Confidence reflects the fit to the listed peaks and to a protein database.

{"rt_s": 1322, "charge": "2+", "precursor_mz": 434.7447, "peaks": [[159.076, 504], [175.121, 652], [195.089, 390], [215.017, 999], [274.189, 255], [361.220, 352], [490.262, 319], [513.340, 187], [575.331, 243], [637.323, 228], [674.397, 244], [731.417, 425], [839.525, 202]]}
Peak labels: 175.12 -> y1 +R, 575.33 -> y5, 674.40 -> y6 +V, 731.42 -> y7 +G, 195.09 -> b2 +HG
Match: HGVVGLMR
Confidence in the match: near certain, 99%
Modifications: none
Chemical formula: C37H65N13O9S
Mass error: -0.1 ppm
Species: Mycobacterium tuberculosis
Precursor neutral mass: 867.475 Da

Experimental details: organism=Mycobacterium tuberculosis. The protease used was trypsin. Analysis was carried out on Q Exactive.